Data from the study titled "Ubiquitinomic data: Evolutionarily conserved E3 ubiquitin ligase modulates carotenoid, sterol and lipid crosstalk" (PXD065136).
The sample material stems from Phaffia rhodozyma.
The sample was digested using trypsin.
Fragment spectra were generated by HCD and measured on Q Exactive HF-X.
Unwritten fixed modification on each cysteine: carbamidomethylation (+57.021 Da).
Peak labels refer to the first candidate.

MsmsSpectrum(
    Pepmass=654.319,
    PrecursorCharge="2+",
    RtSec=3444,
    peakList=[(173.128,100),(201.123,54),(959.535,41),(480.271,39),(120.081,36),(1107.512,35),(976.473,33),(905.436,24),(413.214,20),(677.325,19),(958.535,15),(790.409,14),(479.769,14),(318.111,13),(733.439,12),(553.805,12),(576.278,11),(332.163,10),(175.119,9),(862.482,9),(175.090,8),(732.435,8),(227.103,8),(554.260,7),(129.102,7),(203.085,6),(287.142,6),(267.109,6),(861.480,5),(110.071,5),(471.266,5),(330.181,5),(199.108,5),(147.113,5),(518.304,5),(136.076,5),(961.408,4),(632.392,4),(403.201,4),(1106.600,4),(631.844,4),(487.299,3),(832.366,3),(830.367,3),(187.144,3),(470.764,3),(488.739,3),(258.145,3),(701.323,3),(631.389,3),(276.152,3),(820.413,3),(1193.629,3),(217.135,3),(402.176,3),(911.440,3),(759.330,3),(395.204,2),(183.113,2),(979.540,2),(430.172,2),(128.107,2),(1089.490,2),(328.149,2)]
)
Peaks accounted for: y1+ +K (147.113), y2+ +E (276.152), y3+ +H (413.214), y4+ +Y (576.278), y5+ +T (677.325), y6+ +I (790.409), y7+ +D (905.436), y8+ +A (976.473), y8++ (488.739), y9+ +M (1107.512), y9++ (554.260), b2+ +SI (201.123), b3+ +M (332.163), b4+ +A (403.201), y1-H2O+ (129.102), y2-H2O+ (258.145), y3-H2O+ (395.204), b2-H2O+ (183.113), a2+ (173.128), int(MA-CO) (175.090), int(MA) (203.085), int(HE) (267.109), int(MAD) (318.111), int(TYH) (402.176), int(YHE) (430.172), imm. H (110.071), imm. Y (136.076)
Putative peptide: SIMADITYHEK
Estimated confidence: 99%
Formula: C57H90N14O19S
Protein's organism: Phaffia rhodozyma
Measured neutral mass: 1306.623 Da
Order not fixed by the main ion series: S1-I2